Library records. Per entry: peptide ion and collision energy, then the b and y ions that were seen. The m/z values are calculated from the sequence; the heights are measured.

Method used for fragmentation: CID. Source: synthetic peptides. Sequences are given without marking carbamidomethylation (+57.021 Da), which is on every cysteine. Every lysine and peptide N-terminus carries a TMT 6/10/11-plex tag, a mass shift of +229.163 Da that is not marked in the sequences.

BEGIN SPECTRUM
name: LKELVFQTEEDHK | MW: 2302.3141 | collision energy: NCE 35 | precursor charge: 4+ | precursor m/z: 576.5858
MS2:
m/z 188.642 intensité 1.00 = y1^2+
m/z 253.140 intensité 4.00 = y4^3+
m/z 257.171 intensité 37.01 = y2^2+
m/z 314.684 intensité 21.00 = y3^2+
m/z 329.836 intensité 1.00 = y6^3+
m/z 343.254 intensité 3.00 = b1
m/z 350.760 intensité 5.00 = b2^2+
m/z 376.276 intensité 62.01 = y1
m/z 379.206 intensité 10.00 = y4^2+
m/z 415.281 intensité 25.00 = b3^2+
m/z 443.727 intensité 4.00 = y5^2+
m/z 471.823 intensité 38.99 = b4^2+
m/z 494.251 intensité 9.00 = y6^2+
m/z 513.335 intensité 43.99 = y2
m/z 521.357 intensité 100.00 = b5^2+
m/z 558.280 intensité 21.00 = y7^2+
m/z 594.891 intensité 28.00 = b6^2+
m/z 628.362 intensité 25.00 = y3
m/z 631.814 intensité 6.00 = y8^2+
m/z 643.356 intensité 34.01 = b12^3+
m/z 654.363 intensité 7.00 = y12^3+
m/z 658.921 intensité 74.02 = b7^2+
m/z 681.349 intensité 9.00 = y9^2+
m/z 700.512 intensité 30.00 = b2
m/z 709.445 intensité 35.01 = b8^2+
m/z 737.891 intensité 8.00 = y10^2+
m/z 757.404 intensité 17.00 = y4
m/z 773.966 intensité 31.01 = b9^2+
m/z 802.412 intensité 2.00 = y11^2+
m/z 829.555 intensité 6.00 = b3
m/z 838.487 intensité 26.00 = b10^2+
m/z 886.447 intensité 13.00 = y5
m/z 896.001 intensité 97.02 = b11^2+
m/z 942.639 intensité 2.00 = b4
m/z 987.494 intensité 6.00 = y6
m/z 1041.707 intensité 6.00 = b5
m/z 1188.776 intensité 2.00 = b6
END SPECTRUM

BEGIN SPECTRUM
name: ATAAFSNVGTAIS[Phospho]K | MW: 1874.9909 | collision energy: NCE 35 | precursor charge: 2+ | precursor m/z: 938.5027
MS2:
m/z 301.207 intensité 6.00 = b1
m/z 376.276 intensité 81.01 = y1
m/z 402.255 intensité 9.00 = b2
m/z 473.292 intensité 35.01 = b3
m/z 492.770 intensité 4.00 = y7^2+
m/z 543.274 intensité 17.00 = y2
m/z 544.329 intensité 26.00 = b4
m/z 549.792 intensité 7.00 = y8^2+
m/z 593.308 intensité 5.00 = y9^2+
m/z 656.358 intensité 23.00 = y3
m/z 666.842 intensité 7.00 = y10^2+
m/z 691.398 intensité 35.01 = b5
m/z 702.360 intensité 18.99 = y11^2+
m/z 727.395 intensité 14.00 = y4
m/z 737.879 intensité 15.00 = y12^2+
m/z 778.430 intensité 20.00 = b6
m/z 788.403 intensité 30.00 = y13^2+
m/z 828.443 intensité 27.00 = y5
m/z 885.464 intensité 100.00 = y6
m/z 892.473 intensité 79.00 = b7
m/z 984.533 intensité 10.00 = y7
m/z 991.541 intensité 50.98 = b8
m/z 1048.562 intensité 13.00 = b9
m/z 1098.576 intensité 17.00 = y8
m/z 1149.610 intensité 24.00 = b10
m/z 1185.608 intensité 14.00 = y9
m/z 1220.647 intensité 16.00 = b11
m/z 1332.676 intensité 13.00 = y10
m/z 1333.731 intensité 28.00 = b12
m/z 1403.713 intensité 21.00 = y11
m/z 1474.750 intensité 3.00 = y12
m/z 1500.730 intensité 16.00 = b13
m/z 1575.798 intensité 3.00 = y13
END SPECTRUM

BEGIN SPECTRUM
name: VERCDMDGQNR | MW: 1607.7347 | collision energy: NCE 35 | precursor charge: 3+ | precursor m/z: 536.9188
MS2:
m/z 175.119 intensité 5.00 = y1
m/z 289.162 intensité 2.00 = y2
m/z 307.695 intensité 6.00 = b3^2+
m/z 329.239 intensité 5.00 = b1
m/z 387.710 intensité 5.00 = b4^2+
m/z 417.220 intensité 2.00 = y3
m/z 418.172 intensité 1.00 = y7^2+
m/z 445.224 intensité 77.00 = b5^2+
m/z 458.281 intensité 14.00 = b2
m/z 474.242 intensité 64.01 = y4
m/z 498.187 intensité 3.00 = y8^2+
m/z 510.744 intensité 12.00 = b6^2+
m/z 568.257 intensité 100.00 = b7^2+
m/z 576.238 intensité 8.00 = y9^2+
m/z 589.269 intensité 16.00 = y5
m/z 596.768 intensité 5.00 = b8^2+
m/z 614.382 intensité 2.00 = b3
m/z 640.759 intensité 2.00 = y10^2+
m/z 660.797 intensité 20.00 = b9^2+
m/z 717.819 intensité 17.00 = b10^2+
m/z 720.309 intensité 35.01 = y6
m/z 835.336 intensité 3.00 = y7
m/z 995.367 intensité 2.00 = y8
END SPECTRUM